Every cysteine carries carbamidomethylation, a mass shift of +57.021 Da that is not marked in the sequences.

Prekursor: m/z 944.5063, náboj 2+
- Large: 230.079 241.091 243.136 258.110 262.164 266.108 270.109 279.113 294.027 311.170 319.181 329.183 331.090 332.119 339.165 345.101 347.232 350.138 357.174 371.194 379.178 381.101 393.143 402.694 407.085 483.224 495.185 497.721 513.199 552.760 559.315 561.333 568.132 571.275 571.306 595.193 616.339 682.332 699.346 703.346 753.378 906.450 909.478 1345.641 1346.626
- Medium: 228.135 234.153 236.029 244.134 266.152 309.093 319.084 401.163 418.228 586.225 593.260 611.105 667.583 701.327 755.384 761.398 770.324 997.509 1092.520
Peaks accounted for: 347.232 y3 +ISK | 559.315 y5 +PD | 258.110 b3 +EGA | 357.174 b4 +V | 339.165 b4-18 | 329.183 a4
Shortlist:
  EGAVVIDVGINYVPDISK [0.60]
Measured neutral mass: 1886.998 Da

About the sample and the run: The sample was sourced from Saccharomyces cerevisiae. Conditions of this sample: material: mitochondria. Enzyme used for proteolysis: trypsin. The mass spectrometer was impact II. Fragments with a clear isotope pattern were recalculated as singly charged ions.